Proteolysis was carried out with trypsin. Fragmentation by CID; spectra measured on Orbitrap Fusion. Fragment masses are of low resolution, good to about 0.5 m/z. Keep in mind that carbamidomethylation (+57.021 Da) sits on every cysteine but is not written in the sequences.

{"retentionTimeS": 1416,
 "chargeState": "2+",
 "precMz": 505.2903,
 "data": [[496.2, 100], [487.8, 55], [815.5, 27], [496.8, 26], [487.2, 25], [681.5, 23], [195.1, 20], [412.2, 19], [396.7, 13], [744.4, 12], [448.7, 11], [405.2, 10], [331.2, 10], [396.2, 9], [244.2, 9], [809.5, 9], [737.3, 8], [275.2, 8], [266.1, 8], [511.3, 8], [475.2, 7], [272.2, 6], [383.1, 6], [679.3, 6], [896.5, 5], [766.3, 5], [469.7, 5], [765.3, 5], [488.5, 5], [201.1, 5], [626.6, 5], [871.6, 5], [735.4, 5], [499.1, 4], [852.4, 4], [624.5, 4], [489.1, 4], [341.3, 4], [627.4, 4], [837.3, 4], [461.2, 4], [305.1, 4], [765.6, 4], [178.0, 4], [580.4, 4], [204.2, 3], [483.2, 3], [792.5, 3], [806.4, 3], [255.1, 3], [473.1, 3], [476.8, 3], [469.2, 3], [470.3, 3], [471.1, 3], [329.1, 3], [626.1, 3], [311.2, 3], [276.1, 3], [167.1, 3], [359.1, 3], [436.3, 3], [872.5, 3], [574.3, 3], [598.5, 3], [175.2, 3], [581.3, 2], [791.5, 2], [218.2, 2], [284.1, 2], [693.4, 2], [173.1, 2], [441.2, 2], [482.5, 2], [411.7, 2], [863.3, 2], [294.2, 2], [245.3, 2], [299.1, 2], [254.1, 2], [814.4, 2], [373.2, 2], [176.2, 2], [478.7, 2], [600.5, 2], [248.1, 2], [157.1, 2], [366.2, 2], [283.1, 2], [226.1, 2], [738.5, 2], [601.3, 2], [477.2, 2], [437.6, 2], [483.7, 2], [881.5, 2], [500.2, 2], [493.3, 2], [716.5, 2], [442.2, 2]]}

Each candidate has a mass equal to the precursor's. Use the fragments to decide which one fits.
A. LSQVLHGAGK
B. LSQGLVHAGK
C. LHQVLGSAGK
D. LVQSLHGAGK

Choice B (LSQGLVHAGK).

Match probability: 0.99
Peaks accounted for: precursor-18^2+ (496.2), y7 (681.5), y4 (412.2), y9^2+ (448.7), y8^2+ (405.2), y8 (809.5), y3 (275.2), y5 (511.3), y9 (896.5), b2 (201.1), b7 (735.4), y6 (624.5), b6-18 (580.4), y2 (204.2), y8-17 (792.5), b3 (329.1), b3-18 (311.2), a2 (173.1)